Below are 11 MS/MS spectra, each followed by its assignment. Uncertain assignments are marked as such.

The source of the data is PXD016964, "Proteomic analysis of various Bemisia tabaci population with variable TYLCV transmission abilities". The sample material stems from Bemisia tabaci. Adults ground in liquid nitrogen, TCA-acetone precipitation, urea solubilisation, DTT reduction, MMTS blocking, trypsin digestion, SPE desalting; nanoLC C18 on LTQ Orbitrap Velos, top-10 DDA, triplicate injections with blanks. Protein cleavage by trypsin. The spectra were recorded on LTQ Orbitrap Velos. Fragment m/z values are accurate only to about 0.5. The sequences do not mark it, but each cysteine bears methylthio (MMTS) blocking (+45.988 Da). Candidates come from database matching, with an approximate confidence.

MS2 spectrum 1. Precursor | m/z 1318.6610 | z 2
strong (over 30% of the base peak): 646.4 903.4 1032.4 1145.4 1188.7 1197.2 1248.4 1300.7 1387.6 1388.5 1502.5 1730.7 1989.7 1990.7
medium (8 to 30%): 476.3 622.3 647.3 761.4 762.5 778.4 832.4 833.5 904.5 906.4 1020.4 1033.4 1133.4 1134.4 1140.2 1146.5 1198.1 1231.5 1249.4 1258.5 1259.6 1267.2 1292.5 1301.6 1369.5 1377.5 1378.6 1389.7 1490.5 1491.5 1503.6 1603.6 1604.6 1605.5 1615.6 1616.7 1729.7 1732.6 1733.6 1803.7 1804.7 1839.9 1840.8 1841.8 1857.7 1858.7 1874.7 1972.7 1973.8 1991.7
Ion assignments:
646.4 y6
761.4 y7 +D
832.4 y8 +A
903.4 y9 +A
1032.4 y10 +E
1145.4 y11 +I
1258.5 y12 +I
1387.6 y13 +E
1502.5 y14 +D
1615.6 y15 +L
1729.7 y16 +N
1140.2 y21(2+)
1197.2 y22(2+) +N
622.3 b5
906.4 b8 +GVQ
1020.4 b9 +N
1133.4 b10 +L
1248.4 b11 +D
1377.5 b12 +E
1490.5 b13 +I
1603.6 b14 +I
1732.6 b15 +E
1803.7 b16 +A
1874.7 b17 +A
1989.7 b18 +D
1369.5 y13-H2O
1840.8 y17-NH3
1972.7 b18-NH3
1231.5 b11-NH3 or b23(2+)
1857.7 y17 or b17-NH3
647.3 y6 M+1
762.5 y7 M+1
833.5 y8 M+1
904.5 y9 M+1
1033.4 y10 M+1
1134.4 b10 M+1
1146.5 y11 M+1
1249.4 b11 M+1
1259.6 y12 M+1
1378.6 b12 M+1
1388.5 y13 M+1
1491.5 b13 M+1
1503.6 y14 M+1
1604.6 b14 M+1
1616.7 y15 M+1
1733.6 b15 M+1
1804.7 b16 M+1
1841.8 y17-NH3 M+1
1973.8 b18-NH3 M+1
1990.7 b18 M+1
Possible sequences:
#1 IENHQGVQNLDEIIEAADGIMVAR with an M+1 precursor (99%)
Residues whose order the peaks leave open: I1-E2, H4-Q5, G6-Q8, G19-R24

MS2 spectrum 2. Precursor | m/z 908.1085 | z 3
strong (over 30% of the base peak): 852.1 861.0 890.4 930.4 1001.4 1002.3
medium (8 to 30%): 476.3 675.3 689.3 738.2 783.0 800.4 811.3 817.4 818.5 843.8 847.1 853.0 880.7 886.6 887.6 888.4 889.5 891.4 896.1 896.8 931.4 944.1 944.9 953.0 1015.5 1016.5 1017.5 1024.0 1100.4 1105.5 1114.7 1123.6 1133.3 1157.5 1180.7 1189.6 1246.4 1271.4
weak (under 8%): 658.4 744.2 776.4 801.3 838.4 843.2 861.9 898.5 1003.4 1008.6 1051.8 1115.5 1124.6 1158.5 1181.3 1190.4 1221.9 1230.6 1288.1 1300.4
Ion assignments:
476.3 y4
689.3 y6 +NV
817.4 y7 +Q
930.4 y8 +I
1001.4 y9 +A
1100.4 y10 +V
1157.5 y11 +G
1271.4 y12 +N
738.2 y14(2+) +GM(ox)
1024.0 y19(2+)
1189.6 y22(2+) +PAY
675.3 b6
776.4 b7 +T
890.4 b8 +N
1133.3 b10 +QD
1246.4 b11 +L
783.0 b14(2+) +GM(ox)N
811.3 b15(2+) +G
861.0 b16(2+) +V
896.8 b17(2+) +A
953.0 b18(2+) +I
1123.6 b21(2+) +QNV
1230.6 b23(2+) +DV
1288.1 b24(2+) +D
800.4 y7-NH3
658.4 b6-NH3
944.1 b18-H2O(2+)
1114.7 b21-H2O(2+)
852.1 y16(2+) or b16-H2O(2+)
1105.5 y20(2+) or a10
801.3 y7-NH3 M+1
818.5 y7 M+1
891.4 b8 M+1
931.4 y8 M+1
1002.3 y9 M+1
1158.5 y11 M+1
Possible sequences:
#1 SKQPAYTNQDLGM(ox)NGVAIQNVDVDK with an M+1 precursor (99%)
Residues whose order the peaks leave open: S1-Q3, P4-Y6, Q9-D10, G12-M13, N20-V21, D22-V23

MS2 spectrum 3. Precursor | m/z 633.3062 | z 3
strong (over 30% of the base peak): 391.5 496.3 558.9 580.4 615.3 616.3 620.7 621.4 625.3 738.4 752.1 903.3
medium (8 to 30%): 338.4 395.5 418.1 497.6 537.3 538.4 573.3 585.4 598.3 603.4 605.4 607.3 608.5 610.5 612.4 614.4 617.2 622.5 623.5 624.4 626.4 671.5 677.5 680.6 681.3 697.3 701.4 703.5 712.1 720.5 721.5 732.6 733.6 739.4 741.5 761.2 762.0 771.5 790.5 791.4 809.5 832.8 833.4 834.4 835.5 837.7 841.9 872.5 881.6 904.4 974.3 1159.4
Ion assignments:
338.4 y2 +YR
496.3 y4 +TG
625.3 y5 +E
738.4 y6 +L
809.5 y7 +A
497.6 y9(2+) +AN
712.1 y13(2+)
841.9 y15(2+) +EM
790.5 b7
903.3 b8 +I
974.3 b9 +A
1159.4 b11 +NA
580.4 b11(2+)
752.1 b14(2+) +LET
607.3 y5-H2O
701.4 b13(2+) or b6-H2O
626.4 y5 M+1
739.4 y6 M+1
904.4 b8 M+1
Possible sequences:
#1 LTEMDEAIANALETGYR with an M+1 precursor (99%)
Residues whose order the peaks leave open: L1-T2, E3-M4, D5-A7, Y16-R17

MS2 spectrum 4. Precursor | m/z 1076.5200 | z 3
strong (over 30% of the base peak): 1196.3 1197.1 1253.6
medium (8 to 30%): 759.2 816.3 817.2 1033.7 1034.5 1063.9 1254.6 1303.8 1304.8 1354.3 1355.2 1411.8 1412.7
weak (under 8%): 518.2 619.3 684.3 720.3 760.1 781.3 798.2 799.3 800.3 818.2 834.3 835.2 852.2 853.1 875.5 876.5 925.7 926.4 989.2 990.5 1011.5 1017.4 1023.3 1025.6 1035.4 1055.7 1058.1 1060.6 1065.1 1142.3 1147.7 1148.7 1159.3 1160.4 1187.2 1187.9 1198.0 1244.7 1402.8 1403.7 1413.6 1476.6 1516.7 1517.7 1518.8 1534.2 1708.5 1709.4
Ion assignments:
1516.7 y14
759.2 y14(2+)
852.2 y16(2+) +AD
925.7 y17(2+) +F
1033.7 y19(2+) +SE
1147.7 y21(2+) +EV
1196.3 y22(2+) +P
1253.6 y23(2+) +N
1303.8 y24(2+) +T
1354.3 y25(2+) +T
1411.8 y26(2+) +D
518.2 b5
834.3 b8 +TTN
1159.3 b11 +PEV
1355.2 b25(2+)
1187.2 y22-H2O(2+)
816.3 b8-H2O or y15(2+)
Possible sequences:
#1 SADEDTTNPEVSEFADPALRDTALYQAIGK with an M+3 precursor (80%)
#2 SADEDTTN(deam)PEVSEFADPALRDTALYQAIGK with an M+2 precursor (15%)
Deamidation and a 13C precursor both add about 1 Da.

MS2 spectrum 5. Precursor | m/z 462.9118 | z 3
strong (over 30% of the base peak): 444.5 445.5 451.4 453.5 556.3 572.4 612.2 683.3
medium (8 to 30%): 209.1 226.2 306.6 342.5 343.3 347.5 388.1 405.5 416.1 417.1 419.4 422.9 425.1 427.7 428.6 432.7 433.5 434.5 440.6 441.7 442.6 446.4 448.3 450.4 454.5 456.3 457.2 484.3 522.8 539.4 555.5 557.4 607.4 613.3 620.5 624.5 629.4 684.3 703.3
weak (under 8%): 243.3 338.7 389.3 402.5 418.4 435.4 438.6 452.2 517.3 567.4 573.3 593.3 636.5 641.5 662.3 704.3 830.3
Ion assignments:
484.3 y4
612.2 y6 +GA
306.6 y6(2+)
683.3 y7 +A
830.3 y8 +F
522.8 y10(2+) +DV
572.4 y11(2+) +V
636.5 y12(2+) +K
243.3 b2 +NK
556.3 b5 +VDV
703.3 b6 +F
620.5 b12(2+)
416.1 b8(2+) or y8(2+)
557.4 b5 M+1
613.3 y6 M+1
684.3 y7 M+1
704.3 b6 M+1
Possible sequences:
#1 NKVDVFAGAHAEK with an M+1 precursor (99%)
Residues whose order the peaks leave open: D4-V5, G8-A9, H10-E12

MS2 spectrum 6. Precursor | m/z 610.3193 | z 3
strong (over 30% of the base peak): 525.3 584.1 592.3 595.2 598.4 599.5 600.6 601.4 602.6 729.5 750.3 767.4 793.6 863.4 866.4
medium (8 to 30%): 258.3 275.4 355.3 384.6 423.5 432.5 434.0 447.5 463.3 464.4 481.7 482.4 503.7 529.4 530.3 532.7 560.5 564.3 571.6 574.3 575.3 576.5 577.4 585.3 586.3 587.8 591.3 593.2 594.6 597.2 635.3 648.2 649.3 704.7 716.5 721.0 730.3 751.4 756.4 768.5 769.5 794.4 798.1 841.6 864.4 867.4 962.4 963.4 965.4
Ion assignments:
635.3 y5
750.3 y6 +D
863.4 y7 +L
962.4 y8 +V
481.7 y8(2+)
595.2 y11(2+) +AGV
729.5 y14(2+) +PGN
793.6 y15(2+) +K
525.3 b6
767.4 b9 +NAG
866.4 b10 +V
434.0 b10(2+)
597.2 b13(2+) +VLD
716.5 b15(2+) +HT
798.1 b16(2+) +Y
841.6 b17(2+) +S
751.4 y6 M+1
768.5 b9 M+1
864.4 y7 M+1
867.4 b10 M+1
963.4 y8 M+1
Possible sequences:
#1 NGAKPGNAGVVLDHTYSK with an M+1 precursor (98%)
Residues whose order the peaks leave open: N1-A3, P5-G6, A8-G9, H14-T15

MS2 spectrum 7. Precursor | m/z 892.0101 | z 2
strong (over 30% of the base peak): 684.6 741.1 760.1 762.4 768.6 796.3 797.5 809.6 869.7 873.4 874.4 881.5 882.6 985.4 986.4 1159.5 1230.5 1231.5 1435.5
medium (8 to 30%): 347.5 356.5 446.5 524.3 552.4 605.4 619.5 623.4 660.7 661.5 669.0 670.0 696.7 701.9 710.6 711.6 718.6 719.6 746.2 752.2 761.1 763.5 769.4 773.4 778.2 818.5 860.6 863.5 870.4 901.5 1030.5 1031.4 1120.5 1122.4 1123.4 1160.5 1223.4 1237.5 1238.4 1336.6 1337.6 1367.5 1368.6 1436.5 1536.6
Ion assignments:
773.4 y7
901.5 y8 +K
1030.5 y9 +E
1159.5 y10 +E
1230.5 y11 +A
1367.5 y12 +H
684.6 y12(2+)
741.1 y13(2+) +L
552.4 b5
623.4 b6 +A
752.2 b7 +E
881.5 b8 +E
1237.5 b11 +KEV
1336.6 b12 +V
1435.5 b13 +V
1536.6 b14 +T
818.5 b15(2+) +V
605.4 b6-H2O
1120.5 b10-H2O
524.3 a5
882.6 parent-H2O(2+)
1031.4 y9 M+1
1160.5 y10 M+1
1231.5 y11 M+1
1238.4 b11 M+1
1337.6 b12 M+1
1368.6 y12 M+1
1436.5 b13 M+1
Possible sequences:
#1 TSLLHAEEKEVVVTVK with an M+1 precursor (99%)
Residues whose order the peaks leave open: T1-L3, E10-V11

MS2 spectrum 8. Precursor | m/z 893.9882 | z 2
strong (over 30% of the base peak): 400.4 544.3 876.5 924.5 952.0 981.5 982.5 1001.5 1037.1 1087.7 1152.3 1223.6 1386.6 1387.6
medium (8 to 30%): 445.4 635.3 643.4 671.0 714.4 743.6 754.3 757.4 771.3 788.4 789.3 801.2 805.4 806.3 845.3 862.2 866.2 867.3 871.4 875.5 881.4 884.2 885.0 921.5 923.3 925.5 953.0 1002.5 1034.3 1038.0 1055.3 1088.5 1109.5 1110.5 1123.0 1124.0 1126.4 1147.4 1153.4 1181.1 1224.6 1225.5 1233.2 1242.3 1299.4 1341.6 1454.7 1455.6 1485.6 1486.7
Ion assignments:
445.4 y4
544.3 y5 +V
643.4 y6 +V
714.4 y7 +A
924.5 y9 +PI
981.5 y10 +G
1109.5 y11 +Q
1223.6 y12 +N
1386.6 y13 +Y
1485.6 y14 +V
743.6 y14(2+)
400.4 b3 +NWV
805.4 b6 +YNQ
862.2 b7 +G
1242.3 b11
1341.6 b12 +V
1454.7 b13 +I
788.4 b6-NH3
845.3 b7-NH3
1126.4 b10-NH3
789.3 b6-NH3 M+1
925.5 y9 M+1
982.5 y10 M+1
1110.5 y11 M+1
1387.6 y13 M+1
1455.6 b13 M+1
1486.7 y14 M+1
Possible sequences:
#1 NWVYNQGPIAVVINAK with an M+1 precursor (99%)
Residues whose order the peaks leave open: N1-W2, P8-I9, N14-K16

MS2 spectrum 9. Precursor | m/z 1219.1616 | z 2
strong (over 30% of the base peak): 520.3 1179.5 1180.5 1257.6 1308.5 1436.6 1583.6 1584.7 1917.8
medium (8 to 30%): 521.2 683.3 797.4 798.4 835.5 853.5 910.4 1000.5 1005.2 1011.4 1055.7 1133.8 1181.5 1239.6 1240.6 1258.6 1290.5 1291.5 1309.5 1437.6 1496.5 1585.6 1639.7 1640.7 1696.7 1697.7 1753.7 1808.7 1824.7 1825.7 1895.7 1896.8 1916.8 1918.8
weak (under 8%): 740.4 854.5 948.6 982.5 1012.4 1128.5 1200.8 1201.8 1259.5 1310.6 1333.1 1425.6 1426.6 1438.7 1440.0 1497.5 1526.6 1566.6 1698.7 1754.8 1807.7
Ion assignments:
520.3 y4
683.3 y5 +Y
797.4 y6 +N
910.4 y7 +I
1011.4 y8 +T
1179.5 y10 +PA
1308.5 y11 +E
1436.6 y12 +K
1583.6 y13 +F
1696.7 y14 +I
1824.7 y15 +Q
1895.7 y16 +A
948.6 y16(2+)
1005.2 y17(2+) +L
1055.7 y18(2+) +T
1133.8 y20(2+) +GV
740.4 b8
853.5 b9 +I
1000.5 b10 +F
1128.5 b11 +K
1257.6 b12 +E
1425.6 b14 +PA
1526.6 b15 +T
1639.7 b16 +I
1753.7 b17 +N
1916.8 b18 +Y
1290.5 y11-H2O
1566.6 y13-NH3
1807.7 y15-NH3
835.5 b9-H2O
982.5 b10-H2O
1239.6 b12-H2O
521.2 y4 M+1
798.4 y6 M+1
854.5 b9 M+1
1012.4 y8 M+1
1180.5 y10 M+1
1258.6 b12 M+1
1291.5 y11-H2O M+1
1309.5 y11 M+1
1426.6 b14 M+1
1437.6 y12 M+1
1584.7 y13 M+1
1640.7 b16 M+1
1697.7 y14 M+1
1754.8 b17 M+1
1808.7 y15-NH3 M+1
1825.7 y15 M+1
1896.8 y16 M+1
1917.8 b18 M+1
Possible sequences:
#1 GLGVTLAQIFKEPATINYPFEK with an M+1 precursor (99%)
Residues whose order the peaks leave open: G1-L2, G3-V4, P13-A14, P19-K22

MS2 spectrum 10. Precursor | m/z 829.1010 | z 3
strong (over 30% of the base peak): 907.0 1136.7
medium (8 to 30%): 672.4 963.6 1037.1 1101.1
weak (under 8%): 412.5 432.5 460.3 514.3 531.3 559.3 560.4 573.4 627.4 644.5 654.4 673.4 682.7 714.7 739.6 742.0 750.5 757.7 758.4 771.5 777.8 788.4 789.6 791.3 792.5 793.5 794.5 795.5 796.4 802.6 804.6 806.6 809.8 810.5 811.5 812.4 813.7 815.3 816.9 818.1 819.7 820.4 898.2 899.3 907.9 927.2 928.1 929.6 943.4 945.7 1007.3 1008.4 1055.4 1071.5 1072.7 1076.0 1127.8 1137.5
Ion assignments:
1007.3 y9
907.0 y16(2+)
963.6 y17(2+) +I
1037.1 y18(2+) +F
1072.7 y19(2+) +A
1101.1 y20(2+) +G
1136.7 y21(2+) +A
672.4 b7
654.4 b7-H2O
673.4 b7 M+1
1008.4 y9 M+1
Possible sequences:
#1 LVAGAFIPPHNFNVTDEDVISTK with an M+1 precursor (99%)
Residues whose order the peaks leave open: L1-V2, P8-V14, T15-K23

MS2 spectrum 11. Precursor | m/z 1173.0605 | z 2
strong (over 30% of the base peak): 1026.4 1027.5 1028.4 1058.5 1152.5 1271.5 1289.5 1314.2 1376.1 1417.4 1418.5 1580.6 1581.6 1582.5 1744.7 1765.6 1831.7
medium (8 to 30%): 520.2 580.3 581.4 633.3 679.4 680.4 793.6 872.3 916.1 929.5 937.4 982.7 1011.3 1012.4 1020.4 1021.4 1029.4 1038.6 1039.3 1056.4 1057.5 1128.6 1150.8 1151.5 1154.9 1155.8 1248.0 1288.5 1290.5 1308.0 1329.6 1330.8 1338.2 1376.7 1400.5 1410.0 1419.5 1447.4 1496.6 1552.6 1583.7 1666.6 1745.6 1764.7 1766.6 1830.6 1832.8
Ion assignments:
679.4 y7
929.5 y9 +HL
1026.4 y10 +P
1288.5 y12 +IC
1417.4 y13 +E
1580.6 y14 +Y
872.3 y15(2+) +Y
1830.6 y16 +S
1057.5 y19(2+) +GLL
1056.4 b9
1552.6 b13
1764.7 b15 +LV
1271.5 y12-NH3
1400.5 y13-NH3
1151.5 b10-H2O
Possible sequences:
#1 TEGLLSYYEICPHLVTSSSAK with an M+1 precursor (99%)
Residues whose order the peaks leave open: T1-E2, G3-L5, I10-C11, T16-K21